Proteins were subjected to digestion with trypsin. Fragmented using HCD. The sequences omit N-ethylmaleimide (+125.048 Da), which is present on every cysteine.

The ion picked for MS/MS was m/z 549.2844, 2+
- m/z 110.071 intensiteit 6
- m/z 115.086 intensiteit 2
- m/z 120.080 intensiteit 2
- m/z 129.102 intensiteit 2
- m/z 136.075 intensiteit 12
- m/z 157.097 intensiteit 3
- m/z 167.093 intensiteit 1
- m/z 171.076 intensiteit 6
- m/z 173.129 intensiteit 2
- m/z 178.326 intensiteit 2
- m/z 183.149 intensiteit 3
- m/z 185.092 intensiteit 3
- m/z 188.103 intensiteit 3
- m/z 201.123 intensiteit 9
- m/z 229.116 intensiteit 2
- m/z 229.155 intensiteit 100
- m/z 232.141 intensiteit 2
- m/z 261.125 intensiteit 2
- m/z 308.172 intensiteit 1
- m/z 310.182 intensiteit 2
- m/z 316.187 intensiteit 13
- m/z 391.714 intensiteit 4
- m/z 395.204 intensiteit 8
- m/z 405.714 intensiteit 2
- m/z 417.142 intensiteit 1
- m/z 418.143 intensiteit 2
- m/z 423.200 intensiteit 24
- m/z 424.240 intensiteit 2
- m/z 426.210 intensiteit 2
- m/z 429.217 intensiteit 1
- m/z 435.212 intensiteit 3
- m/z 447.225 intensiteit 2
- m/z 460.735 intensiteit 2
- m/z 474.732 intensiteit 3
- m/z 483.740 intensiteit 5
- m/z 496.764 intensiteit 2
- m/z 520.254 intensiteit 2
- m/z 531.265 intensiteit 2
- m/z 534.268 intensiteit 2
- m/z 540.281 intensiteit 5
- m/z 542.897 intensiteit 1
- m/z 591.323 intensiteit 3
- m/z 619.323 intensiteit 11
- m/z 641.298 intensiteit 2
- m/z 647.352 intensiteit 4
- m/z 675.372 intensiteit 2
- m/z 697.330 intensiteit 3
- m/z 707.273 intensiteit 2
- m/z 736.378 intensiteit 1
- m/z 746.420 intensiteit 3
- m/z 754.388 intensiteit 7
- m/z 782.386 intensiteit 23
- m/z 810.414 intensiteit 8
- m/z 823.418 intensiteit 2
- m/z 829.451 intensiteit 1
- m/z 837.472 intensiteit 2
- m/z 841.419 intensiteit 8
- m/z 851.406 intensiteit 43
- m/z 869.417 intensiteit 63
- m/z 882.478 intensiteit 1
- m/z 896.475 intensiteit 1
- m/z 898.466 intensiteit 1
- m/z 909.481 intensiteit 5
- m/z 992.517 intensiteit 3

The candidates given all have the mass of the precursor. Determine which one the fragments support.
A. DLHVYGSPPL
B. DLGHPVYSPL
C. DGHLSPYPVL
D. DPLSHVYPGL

DLGHPVYSPL, labeled B.

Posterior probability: 99%
Explained peaks: 229.155 [y2]; 869.417 [b8]; 851.406 [b8-H2O]; 423.200 [b4]; 782.386 [b7]; 316.187 [y3]; 136.075 [imm(Y)]; 619.323 [b6]; 201.123 [a2]; 841.419 [a8]; 395.204 [a4]; 754.388 [a7]; 110.071 [imm(H)]; 540.281 [precursor-H2O++]; 483.740 [b9++]; 435.212 [b8++]; 591.323 [a6]; 185.092 [SP internal]; 157.097 [SP-CO internal]; 474.732 [b9-H2O++]; 426.210 [b8-H2O++]; 447.225 [PVYS internal]; 520.254 [b5]; 229.116 [b2]; 675.372 [y6]; 308.172 [LGH internal]